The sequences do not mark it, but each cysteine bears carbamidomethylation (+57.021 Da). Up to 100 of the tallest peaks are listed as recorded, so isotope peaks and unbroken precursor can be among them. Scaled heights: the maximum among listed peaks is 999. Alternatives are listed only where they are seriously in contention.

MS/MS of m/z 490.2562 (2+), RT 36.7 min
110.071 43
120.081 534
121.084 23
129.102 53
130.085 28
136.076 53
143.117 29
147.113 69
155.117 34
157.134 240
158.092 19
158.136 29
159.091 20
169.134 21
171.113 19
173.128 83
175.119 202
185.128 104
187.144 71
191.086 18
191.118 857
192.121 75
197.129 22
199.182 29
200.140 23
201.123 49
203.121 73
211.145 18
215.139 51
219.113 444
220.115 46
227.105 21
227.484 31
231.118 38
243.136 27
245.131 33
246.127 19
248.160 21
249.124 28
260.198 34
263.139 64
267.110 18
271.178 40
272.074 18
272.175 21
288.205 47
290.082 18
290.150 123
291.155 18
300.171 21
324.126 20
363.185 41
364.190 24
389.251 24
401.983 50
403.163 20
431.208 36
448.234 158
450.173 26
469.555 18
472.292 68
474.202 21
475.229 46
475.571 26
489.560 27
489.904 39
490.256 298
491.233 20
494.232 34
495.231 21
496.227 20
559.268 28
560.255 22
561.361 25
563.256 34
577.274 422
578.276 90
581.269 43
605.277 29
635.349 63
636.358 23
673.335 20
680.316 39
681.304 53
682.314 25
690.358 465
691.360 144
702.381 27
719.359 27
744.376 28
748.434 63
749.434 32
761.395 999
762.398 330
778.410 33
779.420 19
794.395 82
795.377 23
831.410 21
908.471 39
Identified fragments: imm. F at 120.081, imm. F 13C at 121.084, AL-28 internal at 157.134, y1-17 at 158.092, AL-28 internal 13C at 158.136, y1 at 175.119, AL internal at 185.128, a2 at 191.118, a2 13C at 192.121, b2 at 219.113, b2 13C at 220.115, y2-17 at 271.178, y2 at 288.205, EC internal at 290.082, b3 at 290.150, b3 13C at 291.155, LEC internal at 403.163, y3-17 at 431.208, y3 at 448.234, ALEC internal at 474.202, precursor^2+ at 490.256, y4-18 at 559.268, y4-17 at 560.255, y4 at 577.274, y4 13C at 578.276, y5-17 at 673.335, y5 at 690.358, y5 13C at 691.360, y6-17 at 744.376, y6 at 761.395, y6 13C at 762.398, y7 at 908.471
Match: AFALECIR - 0.99
PTMs: only the fixed ones
Explained intensity: 72%
Order not shown by the fragments: none

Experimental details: Taxonomy: Bos taurus. The study follows how the rumen epithelium of dairy calves changes in protein make-up from birth to after weaning. Male Holstein calves were sampled at day 0, 30, 60 and 90 of age, five per age. Their rumen epithelium was profiled by label-free shotgun proteomics. Peptides were produced with trypsin as the protease. Peptides were fragmented with HCD and the spectra were recorded on Q Exactive HF.